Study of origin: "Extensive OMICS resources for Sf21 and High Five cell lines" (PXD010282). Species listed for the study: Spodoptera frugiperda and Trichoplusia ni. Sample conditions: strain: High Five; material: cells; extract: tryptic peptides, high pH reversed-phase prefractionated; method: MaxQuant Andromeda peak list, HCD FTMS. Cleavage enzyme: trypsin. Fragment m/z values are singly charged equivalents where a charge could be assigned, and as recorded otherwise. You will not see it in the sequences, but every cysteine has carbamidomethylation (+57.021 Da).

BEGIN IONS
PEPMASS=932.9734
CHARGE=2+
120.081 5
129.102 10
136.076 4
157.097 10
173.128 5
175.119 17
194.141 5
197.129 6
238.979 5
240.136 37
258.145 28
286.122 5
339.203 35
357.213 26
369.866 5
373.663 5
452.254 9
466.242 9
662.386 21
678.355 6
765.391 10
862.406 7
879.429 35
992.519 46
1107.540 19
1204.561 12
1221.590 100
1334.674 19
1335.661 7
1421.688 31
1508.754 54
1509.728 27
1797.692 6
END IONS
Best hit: [Carbamyl]-ITVSSINDINSFNLER 0.85
Modifications: carbamylation on the N-terminus | Chemical formula: C79H129N23O29 | Error: -0.2 ppm | Matched intensity: 81% | Neutral mass: 1863.932 Da | Order not shown by the fragments: S5-I6, N13-E15
Ions assigned:
120.081	imm F
129.102	a_1
157.097	b_1
175.119	y_1
240.136	b_2-H2O
258.145	b_2
339.203	b_3-H2O
357.213	b_3
678.355	y_5
765.391	y_6
862.406	y_7-NH3
879.429	y_7
992.519	y_8
1107.540	y_9
1204.561	y_10-NH3
1221.590	y_10
1334.674	b_12
1421.688	y_12
1508.754	y_13